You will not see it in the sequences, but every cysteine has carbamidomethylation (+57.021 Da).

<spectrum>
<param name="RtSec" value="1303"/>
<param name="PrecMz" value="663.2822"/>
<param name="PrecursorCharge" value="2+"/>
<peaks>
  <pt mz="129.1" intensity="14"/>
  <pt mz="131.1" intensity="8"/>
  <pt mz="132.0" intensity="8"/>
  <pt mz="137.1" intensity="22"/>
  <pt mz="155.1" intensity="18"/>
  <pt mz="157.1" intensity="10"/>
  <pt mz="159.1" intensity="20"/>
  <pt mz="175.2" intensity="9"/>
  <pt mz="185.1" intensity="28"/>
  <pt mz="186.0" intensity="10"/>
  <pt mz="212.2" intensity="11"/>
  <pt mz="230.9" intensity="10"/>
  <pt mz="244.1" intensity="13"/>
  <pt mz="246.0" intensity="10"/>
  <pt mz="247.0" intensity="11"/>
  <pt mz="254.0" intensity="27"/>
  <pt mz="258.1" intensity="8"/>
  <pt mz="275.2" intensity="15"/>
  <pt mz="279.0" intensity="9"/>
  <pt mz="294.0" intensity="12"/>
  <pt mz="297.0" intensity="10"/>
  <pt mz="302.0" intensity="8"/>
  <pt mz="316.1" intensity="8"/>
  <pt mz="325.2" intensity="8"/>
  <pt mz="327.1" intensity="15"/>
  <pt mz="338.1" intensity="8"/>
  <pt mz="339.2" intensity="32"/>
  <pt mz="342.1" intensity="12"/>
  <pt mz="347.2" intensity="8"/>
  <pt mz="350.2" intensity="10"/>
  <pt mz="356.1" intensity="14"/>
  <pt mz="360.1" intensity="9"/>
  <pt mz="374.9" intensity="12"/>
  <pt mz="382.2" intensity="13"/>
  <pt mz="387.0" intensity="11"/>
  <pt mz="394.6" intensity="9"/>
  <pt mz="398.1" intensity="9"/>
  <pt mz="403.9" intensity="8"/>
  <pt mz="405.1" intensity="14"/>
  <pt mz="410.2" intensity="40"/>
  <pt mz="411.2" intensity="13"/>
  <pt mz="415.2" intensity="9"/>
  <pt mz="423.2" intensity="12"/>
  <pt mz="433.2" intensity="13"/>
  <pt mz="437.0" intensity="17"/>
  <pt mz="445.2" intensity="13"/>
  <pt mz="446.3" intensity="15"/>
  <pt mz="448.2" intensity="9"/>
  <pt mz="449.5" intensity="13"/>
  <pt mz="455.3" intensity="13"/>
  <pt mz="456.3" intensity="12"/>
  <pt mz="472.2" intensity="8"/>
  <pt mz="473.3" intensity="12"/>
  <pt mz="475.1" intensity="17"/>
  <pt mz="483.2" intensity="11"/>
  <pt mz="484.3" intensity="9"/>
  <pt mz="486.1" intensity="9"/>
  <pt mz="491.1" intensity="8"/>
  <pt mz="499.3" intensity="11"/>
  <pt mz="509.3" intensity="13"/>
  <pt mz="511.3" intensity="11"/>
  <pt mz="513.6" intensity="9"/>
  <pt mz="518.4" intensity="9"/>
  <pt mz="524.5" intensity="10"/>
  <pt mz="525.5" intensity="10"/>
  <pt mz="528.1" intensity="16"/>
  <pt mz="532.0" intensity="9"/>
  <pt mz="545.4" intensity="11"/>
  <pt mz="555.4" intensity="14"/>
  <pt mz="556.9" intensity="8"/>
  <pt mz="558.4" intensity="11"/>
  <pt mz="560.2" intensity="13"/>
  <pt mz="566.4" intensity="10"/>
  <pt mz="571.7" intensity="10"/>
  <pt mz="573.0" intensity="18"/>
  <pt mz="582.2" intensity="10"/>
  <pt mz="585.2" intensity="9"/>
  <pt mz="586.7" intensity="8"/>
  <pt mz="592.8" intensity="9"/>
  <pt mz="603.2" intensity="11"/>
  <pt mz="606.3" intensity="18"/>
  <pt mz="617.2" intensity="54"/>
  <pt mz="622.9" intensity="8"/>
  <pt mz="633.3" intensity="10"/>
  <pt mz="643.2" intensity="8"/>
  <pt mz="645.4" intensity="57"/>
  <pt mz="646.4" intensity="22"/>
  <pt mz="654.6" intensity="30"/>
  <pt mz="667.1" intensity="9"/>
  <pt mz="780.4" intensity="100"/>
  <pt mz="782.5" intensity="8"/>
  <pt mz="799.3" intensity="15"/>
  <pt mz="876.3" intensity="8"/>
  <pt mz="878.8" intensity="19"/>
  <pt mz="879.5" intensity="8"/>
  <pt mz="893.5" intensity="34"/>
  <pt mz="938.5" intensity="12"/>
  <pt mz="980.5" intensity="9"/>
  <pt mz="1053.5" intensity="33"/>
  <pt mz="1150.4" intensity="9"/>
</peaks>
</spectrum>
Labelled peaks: 185.1 [y1 +R[Label:13C(6)15N(4)]], 446.3 [y3 +TC], 560.2 [y4 +N], 617.2 [y5 +G], 780.4 [y6 +Y], 893.5 [y7 +L], 1053.5 [y8 +C], 159.1 [b2 +TG], 433.2 [b4 +NC], 415.2 [b4-H2O], 131.1 [a2], 654.6 [prec-H2O++]
Peptide: TGNCLYGNTCR[Label:13C(6)15N(4)]
How sure: 99%
Alternatives: nothing close
Modifications: a heavy SILAC label on R11; Molecular formula: C45[13C]6H82N14[15N]4O19S2; Calculated monoisotopic mass: 1324.5528 Da; Share of listed intensity explained: 25%; Bonds covered: 8 of 10; Source protein: Zinc finger CCCH domain-containing protein 13 (ZC3H13, Q5T200); Organism: Homo sapiens; Observed mass: 1324.550 Da; Residues whose order the peaks leave open: T1-G2, T9-C10

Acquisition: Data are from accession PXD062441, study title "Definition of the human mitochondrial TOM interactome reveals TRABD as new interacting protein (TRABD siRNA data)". The sample was taken from Homo sapiens. Sample details: strain: HEK293 Flp-In T-REx; material: whole cell lysate; medium: SILAC DMEM high glucose with 10% dialyzed FBS; time: 72 h after siRNA transfection; silac mix: TRABD siRNA versus non-targeting siRNA. Protease for the digest: trypsin. Fragmentation: HCD; instrument: Orbitrap Ascend. Expect fragment mass errors of up to 0.5 m/z.